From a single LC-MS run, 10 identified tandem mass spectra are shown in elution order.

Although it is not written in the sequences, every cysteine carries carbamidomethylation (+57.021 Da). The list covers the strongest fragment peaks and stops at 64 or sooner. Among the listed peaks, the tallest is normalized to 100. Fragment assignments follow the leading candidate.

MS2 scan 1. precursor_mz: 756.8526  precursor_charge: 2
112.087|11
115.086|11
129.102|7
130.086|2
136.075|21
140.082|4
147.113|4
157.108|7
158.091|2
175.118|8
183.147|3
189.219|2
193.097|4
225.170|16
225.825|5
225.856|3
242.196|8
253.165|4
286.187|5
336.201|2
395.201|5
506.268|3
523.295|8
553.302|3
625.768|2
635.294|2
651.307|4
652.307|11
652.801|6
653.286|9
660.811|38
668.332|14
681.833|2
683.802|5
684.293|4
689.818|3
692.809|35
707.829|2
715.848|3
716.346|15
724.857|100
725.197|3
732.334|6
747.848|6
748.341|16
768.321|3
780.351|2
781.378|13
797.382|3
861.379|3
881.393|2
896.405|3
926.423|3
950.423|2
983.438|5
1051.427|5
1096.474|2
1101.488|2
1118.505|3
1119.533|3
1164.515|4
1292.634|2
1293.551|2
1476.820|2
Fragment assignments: 147.113 = y1, 523.295 = y4, 781.378 = y6, 896.405 = y7, 1096.474 = y9, 732.334 = b6, 861.379 = b7, 683.802 = b11(2+), 129.102 = y1-H2O, 130.086 = y1-NH3, 286.187 = y2-NH3, 506.268 = y4-NH3, 253.165 = b2-NH3, 553.302 = b5-CH4SO, 668.332 = b6-CH4SO, 983.438 = b9-CH4SO, 242.196 = a2, 724.857 = parent-CH4SO(2+), 747.848 = parent-H2O(2+), 748.341 = parent-NH3(2+), 112.087 = R-NH3 immonium, 136.075 = Y immonium
Interpretation: RLM[Oxidation]AEDEEGYRK - 99%
Mass error: -8.7 ppm; Explained intensity: 50%; Backbone bonds with an ion: 6 of 11; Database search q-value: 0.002

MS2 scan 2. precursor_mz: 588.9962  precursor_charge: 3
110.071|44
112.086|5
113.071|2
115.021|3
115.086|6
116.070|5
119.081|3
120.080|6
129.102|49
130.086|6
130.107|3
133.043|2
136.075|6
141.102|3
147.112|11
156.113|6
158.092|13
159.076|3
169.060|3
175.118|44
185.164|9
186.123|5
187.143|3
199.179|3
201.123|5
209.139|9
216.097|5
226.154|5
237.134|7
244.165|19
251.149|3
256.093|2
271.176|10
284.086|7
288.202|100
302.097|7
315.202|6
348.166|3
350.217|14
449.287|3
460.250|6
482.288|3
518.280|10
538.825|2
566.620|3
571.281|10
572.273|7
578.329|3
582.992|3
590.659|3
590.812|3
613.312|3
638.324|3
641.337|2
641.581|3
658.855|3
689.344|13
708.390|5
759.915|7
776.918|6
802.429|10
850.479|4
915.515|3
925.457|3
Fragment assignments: 147.112 = y1, 244.165 = y2, 315.202 = y3, 689.344 = y7, 802.429 = y8, 915.515 = y9, 658.855 = y13(2+), 708.390 = y14(2+), 776.918 = y15(2+), 518.280 = y15(3+), 350.217 = b3, 449.287 = b4, 578.329 = b5, 850.479 = b8, 482.288 = b9(2+), 538.825 = b10(2+), 129.102 = y1-H2O, 130.086 = y1-NH3, 226.154 = y2-H2O, 185.164 = a2, 582.992 = parent-H2O(3+), 110.071 = H immonium, 130.107 = y1-H2O M+1
Interpretation: VIHVESGKILTGTDAPK - 99%
Mass error: -6.4 ppm; Explained intensity: 41%; Backbone bonds with an ion: 10 of 16; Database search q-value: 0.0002; Protein match: SWI/SNF-related matrix-associated actin-dependent regulator of chromatin subfamily A member 4 (SMARCA4, P51532); Protein positions: 619-635

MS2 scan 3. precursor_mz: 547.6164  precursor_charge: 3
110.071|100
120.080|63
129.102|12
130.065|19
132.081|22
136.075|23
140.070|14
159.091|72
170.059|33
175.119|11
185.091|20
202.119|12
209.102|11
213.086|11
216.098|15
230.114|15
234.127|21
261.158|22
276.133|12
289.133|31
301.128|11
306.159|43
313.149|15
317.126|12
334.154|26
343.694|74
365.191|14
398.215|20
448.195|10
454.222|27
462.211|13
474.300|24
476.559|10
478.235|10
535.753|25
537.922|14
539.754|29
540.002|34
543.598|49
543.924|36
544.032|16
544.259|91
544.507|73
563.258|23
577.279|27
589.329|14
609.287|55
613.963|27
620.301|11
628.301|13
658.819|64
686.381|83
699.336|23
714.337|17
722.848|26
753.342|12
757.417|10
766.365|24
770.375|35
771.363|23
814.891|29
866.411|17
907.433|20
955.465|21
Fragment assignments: 175.119 = y1, 474.300 = y4, 589.329 = y5, 686.381 = y6, 343.694 = y6(2+), 757.417 = y7, 365.191 = b3, 955.465 = b9, 478.235 = b9(2+), 866.411 = b8-H2O, 110.071 = H immonium
Interpretation: NLHMTSSLAPDSLVR - 90%
Mass error: -4.8 ppm; Explained intensity: 21%; Backbone bonds with an ion: 6 of 14; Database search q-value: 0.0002; Protein match: Chromatin-remodeling ATPase INO80 (INO80, Q9ULG1); Protein positions: 1530-1544

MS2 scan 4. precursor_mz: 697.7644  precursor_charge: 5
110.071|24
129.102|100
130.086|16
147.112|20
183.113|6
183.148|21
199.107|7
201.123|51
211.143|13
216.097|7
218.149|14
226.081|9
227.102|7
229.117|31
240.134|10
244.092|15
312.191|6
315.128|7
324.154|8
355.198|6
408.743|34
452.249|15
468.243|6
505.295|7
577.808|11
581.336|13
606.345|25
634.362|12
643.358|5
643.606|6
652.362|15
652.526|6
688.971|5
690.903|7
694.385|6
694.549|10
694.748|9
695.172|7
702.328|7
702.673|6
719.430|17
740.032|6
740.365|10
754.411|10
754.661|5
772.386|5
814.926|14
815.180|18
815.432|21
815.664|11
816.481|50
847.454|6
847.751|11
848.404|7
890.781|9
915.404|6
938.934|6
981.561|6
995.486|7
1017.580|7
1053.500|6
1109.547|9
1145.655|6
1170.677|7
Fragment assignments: 147.112 = y1, 218.149 = y2, 505.295 = y5, 606.345 = y6, 719.430 = y7, 816.481 = y8, 408.743 = y8(2+), 1170.677 = y11, 634.362 = y12(2+), 690.903 = y13(2+), 229.117 = b2, 915.404 = b8, 938.934 = b16(2+), 995.486 = b17(2+), 702.328 = b18(3+), 1109.547 = b19(2+), 740.032 = b19(3+), 772.386 = b20(3+), 847.751 = b22(3+), 129.102 = y1-H2O, 130.086 = y1-NH3, 201.123 = a2, 183.148 = internal LP-CO, 199.107 = internal PE-CO, 211.143 = internal LP, 216.097 = internal EN-CO, 226.081 = internal EN-H2O, 227.102 = internal PE, 244.092 = internal EN, 312.191 = internal PLT, 315.128 = internal NEA, 324.154 = internal PPE, 355.198 = internal PEK, 452.249 = internal PPEK, 581.336 = internal PVRLD, 110.071 = H immonium, 740.365 = b19(3+) M+1
Interpretation: VENEAEKDLQCHAPVRLDLPPEKPLTSSLAK - 90%
Mass error: -5.0 ppm; Explained intensity: 73%; Backbone bonds with an ion: 14 of 30; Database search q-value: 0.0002; Protein match: Bromodomain-containing protein 7 (BRD7, Q9NPI1); Protein positions: 97-127

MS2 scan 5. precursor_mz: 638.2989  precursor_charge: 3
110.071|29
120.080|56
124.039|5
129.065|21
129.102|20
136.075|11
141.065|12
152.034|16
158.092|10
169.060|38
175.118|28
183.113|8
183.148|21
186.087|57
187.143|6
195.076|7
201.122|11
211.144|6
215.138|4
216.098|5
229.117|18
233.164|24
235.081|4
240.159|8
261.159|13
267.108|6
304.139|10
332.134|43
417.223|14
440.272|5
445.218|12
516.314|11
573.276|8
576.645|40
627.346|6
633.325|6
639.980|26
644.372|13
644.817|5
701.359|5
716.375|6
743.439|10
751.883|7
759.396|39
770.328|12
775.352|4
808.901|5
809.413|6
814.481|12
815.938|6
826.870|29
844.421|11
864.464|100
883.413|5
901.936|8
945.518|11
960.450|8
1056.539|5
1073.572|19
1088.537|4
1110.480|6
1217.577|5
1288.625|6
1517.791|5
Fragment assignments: 175.118 = y1, 1110.480 = y8, 770.328 = y11(2+), 826.870 = y12(2+), 883.413 = y13(2+), 261.159 = b2, 158.092 = y1-NH3, 233.164 = a2, 110.071 = H immonium, 120.080 = F immonium, 136.075 = Y immonium
Interpretation: FLIYEHECFQEELR - 90%
Mass error: -4.0 ppm; Explained intensity: 23%; Backbone bonds with an ion: 5 of 13; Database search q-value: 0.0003; Protein match: INO80 complex subunit E (INO80E, Q8NBZ0); Protein positions: 24-37

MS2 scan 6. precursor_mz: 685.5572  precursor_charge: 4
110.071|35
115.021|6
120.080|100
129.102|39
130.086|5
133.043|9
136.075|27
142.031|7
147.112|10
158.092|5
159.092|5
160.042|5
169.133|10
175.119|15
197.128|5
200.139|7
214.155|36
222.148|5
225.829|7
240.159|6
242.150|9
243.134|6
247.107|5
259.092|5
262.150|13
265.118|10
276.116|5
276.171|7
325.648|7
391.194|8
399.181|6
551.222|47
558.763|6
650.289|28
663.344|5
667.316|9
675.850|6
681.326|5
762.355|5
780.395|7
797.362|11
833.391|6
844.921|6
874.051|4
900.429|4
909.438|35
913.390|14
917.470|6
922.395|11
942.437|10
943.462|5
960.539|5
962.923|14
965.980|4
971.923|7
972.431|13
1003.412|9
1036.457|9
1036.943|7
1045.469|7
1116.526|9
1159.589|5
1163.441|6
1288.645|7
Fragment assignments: 175.119 = y1, 262.150 = y2, 391.194 = y3, 551.222 = y4, 276.116 = y4(2+), 650.289 = y5, 325.648 = y5(2+), 797.362 = y6, 399.181 = y6(2+), 922.395 = b14(2+), 971.923 = b15(2+), 1045.469 = b16(2+), 158.092 = y1-NH3, 663.344 = b5-H2O, 913.390 = b14-H2O(2+), 962.923 = b15-H2O(2+), 1036.457 = b16-H2O(2+), 1036.943 = b16-NH3(2+), 265.118 = a2, 276.171 = internal FK, 120.080 = F immonium, 133.043 = C(cam) immonium, 136.075 = Y immonium, 972.431 = b15(2+) M+1
Interpretation: EYFKLCPENFRDEDVFVCESR - 90%
Mass error: -3.9 ppm; Explained intensity: 51%; Backbone bonds with an ion: 7 of 20; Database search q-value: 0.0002; Protein match: Protein polybromo-1 (PBRM1, Q86U86); Protein positions: 1042-1062

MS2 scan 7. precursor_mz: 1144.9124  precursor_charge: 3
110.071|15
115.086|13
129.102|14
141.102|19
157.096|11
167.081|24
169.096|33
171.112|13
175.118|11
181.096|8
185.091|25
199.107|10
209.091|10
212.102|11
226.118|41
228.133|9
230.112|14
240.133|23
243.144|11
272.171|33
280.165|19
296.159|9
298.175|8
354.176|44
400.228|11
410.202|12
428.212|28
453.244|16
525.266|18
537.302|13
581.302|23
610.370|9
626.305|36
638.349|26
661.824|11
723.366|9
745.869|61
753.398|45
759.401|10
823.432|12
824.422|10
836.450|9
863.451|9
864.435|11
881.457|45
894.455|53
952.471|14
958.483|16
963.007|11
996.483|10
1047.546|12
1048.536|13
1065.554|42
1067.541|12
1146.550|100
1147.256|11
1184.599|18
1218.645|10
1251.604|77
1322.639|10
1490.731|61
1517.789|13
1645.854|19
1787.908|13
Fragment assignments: 175.118 = y1, 272.171 = y2, 400.228 = y3, 753.398 = y6, 881.457 = y7, 996.483 = y8, 1251.604 = y11, 626.305 = y11(2+), 1322.639 = y12, 661.824 = y12(2+), 1490.731 = y14, 745.869 = y14(2+), 1787.908 = y17, 894.455 = y17(2+), 958.483 = y18(2+), 1184.599 = y22(2+), 230.112 = b2, 428.212 = b4, 525.266 = b5, 723.366 = b7, 952.471 = b9, 1065.554 = b10, 1517.789 = b14, 1645.854 = b15, 864.435 = y7-NH3, 212.102 = b2-H2O, 410.202 = b4-H2O, 1047.546 = b10-H2O, 1048.536 = b10-NH3, 141.102 = internal PA-CO, 157.096 = internal PS-CO, 167.081 = internal PS-H2O, 169.096 = internal PA, 171.112 = internal TP-CO, 181.096 = internal TP-H2O, 185.091 = internal PS, 199.107 = internal TP, 226.118 = internal PQ, 228.133 = internal QV, 240.133 = internal PAA, 280.165 = internal PSL-H2O, 296.159 = internal PTP, 298.175 = internal PSL, 354.176 = internal PQQ, 453.244 = internal PQQV, 537.302 = internal PSLPAA, 581.302 = internal PQQVQ, 638.349 = internal PPTTQL
Interpretation: QTPTPPTTQLPQQVQPSLPAAPSADQPQQQPR - 98%
Mass error: -8.1 ppm; Explained intensity: 80%; Backbone bonds with an ion: 17 of 31; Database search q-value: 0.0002; Protein match: Histone acetyltransferase p300 (EP300, Q09472); Protein positions: 884-915

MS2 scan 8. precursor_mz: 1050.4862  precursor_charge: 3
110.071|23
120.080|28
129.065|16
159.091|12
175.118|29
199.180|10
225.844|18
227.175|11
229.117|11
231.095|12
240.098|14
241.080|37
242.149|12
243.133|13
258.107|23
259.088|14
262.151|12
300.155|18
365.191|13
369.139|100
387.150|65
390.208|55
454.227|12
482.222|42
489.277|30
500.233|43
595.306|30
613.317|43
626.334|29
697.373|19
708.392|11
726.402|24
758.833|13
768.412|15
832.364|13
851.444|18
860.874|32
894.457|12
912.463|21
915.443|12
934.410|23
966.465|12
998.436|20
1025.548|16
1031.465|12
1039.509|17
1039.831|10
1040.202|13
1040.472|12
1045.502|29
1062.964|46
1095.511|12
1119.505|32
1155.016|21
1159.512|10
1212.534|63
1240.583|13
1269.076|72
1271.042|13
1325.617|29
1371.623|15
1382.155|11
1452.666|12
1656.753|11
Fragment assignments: 175.118 = y1, 262.151 = y2, 390.208 = y4, 489.277 = y5, 626.334 = y6, 697.373 = y7, 768.412 = y8, 915.443 = y9, 1159.512 = y11, 758.833 = y14(2+), 832.364 = y15(2+), 860.874 = y16(2+), 934.410 = y17(2+), 998.436 = y18(2+), 1062.964 = y19(2+), 1119.505 = y20(2+), 1155.016 = y21(2+), 1212.534 = y22(2+), 1269.076 = y23(2+), 1325.617 = y24(2+), 1382.155 = y25(2+), 259.088 = b2, 387.150 = b3, 500.233 = b4, 613.317 = b5, 726.402 = b6, 912.463 = b8, 1025.548 = b9, 851.444 = y9-CH4SO, 1095.511 = y11-CH4SO, 1656.753 = y16-CH4SO, 241.080 = b2-H2O, 369.139 = b3-H2O, 482.222 = b4-H2O, 595.306 = b5-H2O, 708.392 = b6-H2O, 894.457 = b8-H2O, 1371.623 = b24-H2O(2+), 231.095 = a2, 129.065 = internal GA, 199.180 = internal LL-CO, 227.175 = internal LL, 229.117 = internal LD, 240.098 = internal EQ-H2O, 242.149 = internal QL, 243.133 = internal IE, 258.107 = internal EQ, 300.155 = internal LDA, 365.191 = internal AHVG, 110.071 = H immonium, 120.080 = F immonium, 159.091 = W immonium
Interpretation: EEQLLLDAIEQFGFGNWEDM[Oxidation]AAHVGASR - 99%
Mass error: -6.1 ppm; Explained intensity: 88%; Backbone bonds with an ion: 22 of 27; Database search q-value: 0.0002; Protein match: Transcriptional adapter 2-beta (TADA2B, Q86TJ2); Protein positions: 74-101

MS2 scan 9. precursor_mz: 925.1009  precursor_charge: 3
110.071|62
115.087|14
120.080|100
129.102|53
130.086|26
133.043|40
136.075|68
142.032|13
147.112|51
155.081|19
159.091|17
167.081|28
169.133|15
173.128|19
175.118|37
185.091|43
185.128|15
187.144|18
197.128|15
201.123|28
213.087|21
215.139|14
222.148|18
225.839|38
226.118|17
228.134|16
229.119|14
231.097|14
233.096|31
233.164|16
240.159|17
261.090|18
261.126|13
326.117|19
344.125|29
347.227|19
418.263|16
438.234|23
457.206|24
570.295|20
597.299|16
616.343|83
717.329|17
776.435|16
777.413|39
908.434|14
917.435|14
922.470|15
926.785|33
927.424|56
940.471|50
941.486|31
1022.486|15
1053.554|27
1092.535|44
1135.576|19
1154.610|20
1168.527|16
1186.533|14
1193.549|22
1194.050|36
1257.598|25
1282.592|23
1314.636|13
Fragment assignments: 147.112 = y1, 347.227 = y3, 418.263 = y4, 777.413 = y7, 940.471 = y8, 1053.554 = y9, 1154.610 = y10, 1314.636 = y11, 1092.535 = y18(2+), 261.090 = b2, 1186.533 = b10, 129.102 = y1-H2O, 130.086 = y1-NH3, 201.123 = y4-NH3(2+), 922.470 = y8-H2O, 344.125 = b3-H2O, 1168.527 = b10-H2O, 1282.592 = b11-NH3, 233.096 = a2, 597.299 = internal PRVED, 133.043 = C(cam) immonium, 136.075 = Y immonium
Interpretation: EMTEVPRVEDLCCTLYDMLASIK - 99%
Mass error: -1.2 ppm; Explained intensity: 38%; Backbone bonds with an ion: 11 of 22; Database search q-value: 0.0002; Protein match: Activating signal cointegrator 1 complex subunit 3 (ASCC3, Q8N3C0); Protein positions: 237-259

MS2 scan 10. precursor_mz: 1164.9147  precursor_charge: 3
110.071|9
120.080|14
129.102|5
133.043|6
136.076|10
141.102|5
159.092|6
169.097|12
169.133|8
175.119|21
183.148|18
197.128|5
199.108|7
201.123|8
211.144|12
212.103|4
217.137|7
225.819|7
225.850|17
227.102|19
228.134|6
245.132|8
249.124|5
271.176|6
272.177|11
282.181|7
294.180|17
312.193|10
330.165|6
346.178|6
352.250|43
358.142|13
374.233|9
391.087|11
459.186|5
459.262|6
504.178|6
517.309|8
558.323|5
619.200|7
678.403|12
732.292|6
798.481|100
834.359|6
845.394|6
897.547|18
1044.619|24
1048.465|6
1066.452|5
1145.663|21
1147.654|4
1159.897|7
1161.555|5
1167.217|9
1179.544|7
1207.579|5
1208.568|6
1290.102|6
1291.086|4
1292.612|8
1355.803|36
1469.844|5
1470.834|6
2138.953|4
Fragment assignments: 175.119 = y1, 517.309 = y5, 798.481 = y8, 897.547 = y9, 1044.619 = y10, 1145.663 = y11, 1355.803 = y13, 678.403 = y13(2+), 1469.844 = y14, 245.132 = b2, 346.178 = b3, 1066.452 = b9, 1179.544 = b10, 1292.612 = b11, 271.176 = y2-NH3, 217.137 = a2, 141.102 = internal PA-CO, 169.097 = internal PA, 169.133 = internal VP-CO, 183.148 = internal PL-CO, 197.128 = internal VP, 199.108 = internal TP, 211.144 = internal PL, 212.103 = internal NP, 227.102 = internal PE, 228.134 = internal LN, 249.124 = internal TF, 282.181 = internal PAI, 294.180 = internal PLT-H2O, 312.193 = internal PLT, 330.165 = internal SEI, 358.142 = internal PEM, 459.186 = internal MTPE, 459.262 = internal PLTF, 504.178 = internal LCDD, 120.080 = F immonium, 133.043 = C(cam) immonium
Interpretation: LMTPEMFSEILCDDLDLNPLTFVPAIASAIR - 90%
Mass error: -4.8 ppm; Explained intensity: 68%; Backbone bonds with an ion: 13 of 30; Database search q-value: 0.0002; Protein match: SWI/SNF-related matrix-associated actin-dependent regulator of chromatin subfamily B member 1 (SMARCB1, Q12824); Protein positions: 212-242

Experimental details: Sample origin: Homo sapiens. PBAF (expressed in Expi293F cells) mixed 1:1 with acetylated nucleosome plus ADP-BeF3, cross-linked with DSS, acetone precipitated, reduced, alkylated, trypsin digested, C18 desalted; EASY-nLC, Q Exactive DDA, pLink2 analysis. Recorded for this sample: strain: Expi293F; material: purified recombinant PBAF complex bound to acetylated nucleosome; treatment: DSS cross-linking with ADP-BeF3. Protein cleavage by trypsin. Fragment spectra were generated by HCD and measured on Q Exactive.